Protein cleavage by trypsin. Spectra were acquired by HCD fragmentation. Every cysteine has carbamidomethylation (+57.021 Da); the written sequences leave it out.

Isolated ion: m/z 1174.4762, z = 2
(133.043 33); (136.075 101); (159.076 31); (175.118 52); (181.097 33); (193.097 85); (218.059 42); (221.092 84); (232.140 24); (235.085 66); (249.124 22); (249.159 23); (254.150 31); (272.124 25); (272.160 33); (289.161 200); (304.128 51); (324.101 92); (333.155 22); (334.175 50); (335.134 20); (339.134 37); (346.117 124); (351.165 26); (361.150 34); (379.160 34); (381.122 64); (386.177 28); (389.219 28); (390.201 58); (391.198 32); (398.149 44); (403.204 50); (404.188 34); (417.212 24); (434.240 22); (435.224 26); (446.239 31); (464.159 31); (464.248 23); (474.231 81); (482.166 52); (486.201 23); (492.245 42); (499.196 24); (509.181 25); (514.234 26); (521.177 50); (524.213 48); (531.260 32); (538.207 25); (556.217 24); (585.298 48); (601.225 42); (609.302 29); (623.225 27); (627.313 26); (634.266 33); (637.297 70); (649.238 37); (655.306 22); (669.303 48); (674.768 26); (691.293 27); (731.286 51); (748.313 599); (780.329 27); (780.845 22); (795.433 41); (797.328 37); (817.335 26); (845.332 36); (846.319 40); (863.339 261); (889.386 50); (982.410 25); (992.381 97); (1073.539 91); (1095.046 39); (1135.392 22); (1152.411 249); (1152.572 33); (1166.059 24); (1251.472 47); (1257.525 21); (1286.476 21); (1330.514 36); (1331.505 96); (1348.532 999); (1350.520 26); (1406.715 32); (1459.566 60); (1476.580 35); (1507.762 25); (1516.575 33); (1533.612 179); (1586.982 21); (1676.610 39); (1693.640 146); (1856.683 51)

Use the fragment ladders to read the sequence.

Precursor neutral mass is 2346.938 Da (m/z 1174.4762, charge state 2+).

y series, C-terminal end first, starting from the mass of water plus a proton (19.018):
y1 175.118: +156.100 = R
y2 232.140: +57.022 = G
y3 289.161: +57.021 = G
y4 403.204: +114.043 = N
y5 531.260: +128.056 = Q
y6 691.293: +160.033 = C(+57.02)
y7 748.313: +57.020 = G
y8 863.339: +115.026 = perhaps D
y9 992.381: +129.042 = E
y10 1152.411: +160.030 = C(+57.02)
y11 1251.472: +99.061 = V
y12 1348.532: +97.060 = P
y13 1476.580: +128.048 = Q
y14 1533.612: +57.032 = G
y15 1693.640: +160.028 = C(+57.02)
Difference between MH+ and the last y ion: 654.31 = an open gap

Beginning at a proton (1.007), read the b ions from the N-terminus:
b2 221.092: +220.085 = possibly G + Y
b3 334.175: +113.083 = L/I
b4 391.198: +57.023 = G
b5 492.245: +101.047 = T
b6 655.306: +163.061 = Y

Together the steps give (220.085 Da)LGTYCGQPVCE(115.026 Da)GCQNGGR, with each open stretch written as its mass. Mass does not tell L from I, so L stands for either.

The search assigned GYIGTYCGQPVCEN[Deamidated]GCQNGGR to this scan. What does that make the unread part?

220.085 Da is GY, whose residues add up to 220.085.
115.026 Da is N[Deamidated], whose residues add up to 115.027.
Calculated mass 2346.942 Da; observed 2346.938 Da.

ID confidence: 99%
Explained peaks:
* 1348.532 = y12
* 748.313 = y7
* 863.339 = y8
* 1152.411 = y10
* 289.161 = y3
* 1533.612 = y14
* 1693.640 = y15
* 346.117 = internal CGQ
* 136.075 = imm. Y
* 992.381 = y9
* 1331.505 = y12-NH3
* 324.101 = internal YC
* 193.097 = a2
* 221.092 = b2
* 474.231 = b5-H2O
* 637.297 = b6-H2O
* 381.122 = internal YCG
* 1459.566 = y13-NH3
* 175.118 = y1
* 482.166 = internal GTYC
* 731.286 = y7-NH3
* 403.204 = y4
* 334.175 = b3
* 1251.472 = y11
* 218.059 = internal CG
* 601.225 = internal PVCEN[Deamidated]
* 492.245 = b5
* 846.319 = y8-NH3
* 1676.610 = y15-NH3
* 797.328 = b7-H2O
* 1330.514 = y12-H2O
* 1476.580 = y13
* 133.043 = imm. C(cam)
* 1516.575 = y14-NH3
* 272.160 = internal IGT
* 531.260 = y5
* 391.198 = b4
* 254.150 = internal IGT-H2O
* 159.076 = internal GT
* 386.177 = y4-NH3
* 691.293 = y6
* 674.768 = y12(2+)
* 514.234 = y5-NH3
* 435.224 = internal YIGT
* 627.313 = a6
* 509.181 = internal YCGQ
* 982.410 = b9-H2O
* 232.140 = y2
* 464.248 = a5
* 486.201 = internal PVCE
* 1135.392 = y10-NH3
* 655.306 = b6